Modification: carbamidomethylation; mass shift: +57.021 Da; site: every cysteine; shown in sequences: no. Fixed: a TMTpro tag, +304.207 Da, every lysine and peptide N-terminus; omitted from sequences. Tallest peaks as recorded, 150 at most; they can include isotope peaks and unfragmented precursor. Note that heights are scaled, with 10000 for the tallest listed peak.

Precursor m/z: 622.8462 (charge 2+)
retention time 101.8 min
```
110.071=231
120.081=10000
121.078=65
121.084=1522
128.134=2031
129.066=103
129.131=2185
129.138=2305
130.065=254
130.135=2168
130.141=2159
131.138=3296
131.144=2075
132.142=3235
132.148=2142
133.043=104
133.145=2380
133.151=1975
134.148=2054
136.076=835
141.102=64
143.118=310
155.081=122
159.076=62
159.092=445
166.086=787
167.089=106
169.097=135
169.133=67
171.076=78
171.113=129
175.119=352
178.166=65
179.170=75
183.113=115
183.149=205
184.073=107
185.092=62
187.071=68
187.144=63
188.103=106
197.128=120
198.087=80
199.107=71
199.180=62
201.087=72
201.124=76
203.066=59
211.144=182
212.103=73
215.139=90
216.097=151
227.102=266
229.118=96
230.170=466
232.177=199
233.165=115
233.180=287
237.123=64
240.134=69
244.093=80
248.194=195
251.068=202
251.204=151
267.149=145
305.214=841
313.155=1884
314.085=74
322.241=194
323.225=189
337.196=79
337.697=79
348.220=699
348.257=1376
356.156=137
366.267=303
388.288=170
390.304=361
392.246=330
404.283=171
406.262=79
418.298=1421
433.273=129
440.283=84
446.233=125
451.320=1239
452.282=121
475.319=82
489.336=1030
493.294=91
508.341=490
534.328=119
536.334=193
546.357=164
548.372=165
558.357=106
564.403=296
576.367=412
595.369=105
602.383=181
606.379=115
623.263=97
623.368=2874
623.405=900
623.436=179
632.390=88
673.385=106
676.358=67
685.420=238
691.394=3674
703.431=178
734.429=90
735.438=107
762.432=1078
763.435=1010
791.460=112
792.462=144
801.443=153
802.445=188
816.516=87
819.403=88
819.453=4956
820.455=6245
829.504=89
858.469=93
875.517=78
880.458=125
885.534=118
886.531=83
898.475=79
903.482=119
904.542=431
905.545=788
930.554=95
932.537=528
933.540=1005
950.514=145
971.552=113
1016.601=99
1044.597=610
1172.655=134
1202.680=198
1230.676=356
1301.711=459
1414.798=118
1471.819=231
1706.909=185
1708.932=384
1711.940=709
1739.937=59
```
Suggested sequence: LASDAGIFF
Chance of being right: 0.99
Next best: none close
Modifications: only the fixed ones
Molecular formula: C53[13C]7H90N10[15N]2O16
Mass error: +0.4 ppm
Explained intensity: 65%
Bond coverage: 8 of 8
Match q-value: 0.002
Source protein: Endophilin-B2 (Sh3glb2, Q5PPJ9)
Observed mass: 1243.678 Da
Explained peaks: 120.081 is imm F | 121.084 is imm F isotope | 128.134 is tag reporter | 129.066 is int AG | 129.131 is tag reporter | 129.138 is tag reporter | 130.135 is tag reporter | 130.141 is tag reporter | 131.138 is tag reporter | 131.144 is tag reporter | 132.142 is tag reporter | 132.148 is tag reporter | 133.145 is tag reporter | 133.151 is tag reporter | 134.148 is tag reporter | 143.118 is int GI-CO | 159.076 is int AS | 166.086 is y1 | 167.089 is y1 isotope | 171.113 is int GI | 187.071 is int DA | 203.066 is int SD | 244.093 is int DAG | 305.214 is intact tag | 313.155 is y2 | 390.304 is a1 | 418.298 is b1 | 489.336 is b2 | 548.372 is a3 | 558.357 is b3-H2O | 576.367 is b3 | 673.385 is b4-H2O | 691.394 is b4 | 762.432 is b5 | 763.435 is b5 isotope | 791.460 is a6 | 801.443 is b6-H2O | 819.453 is b6 | 904.542 is a7 | 932.537 is b7

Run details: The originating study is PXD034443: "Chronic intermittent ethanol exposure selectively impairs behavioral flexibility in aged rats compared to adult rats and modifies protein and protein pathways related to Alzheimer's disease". Sample source (organism): Rattus norvegicus. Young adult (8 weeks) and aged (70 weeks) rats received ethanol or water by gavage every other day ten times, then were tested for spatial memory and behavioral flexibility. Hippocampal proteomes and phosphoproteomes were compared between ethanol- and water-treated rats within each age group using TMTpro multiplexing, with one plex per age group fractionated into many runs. Sample details: material: hippocampus; time: aged (70 weeks old at start); tmt mix: ethanol gavage and water gavage rats; fraction: 17. The enzyme used for digestion was trypsin. What were the spectra measured on? Q Exactive HF.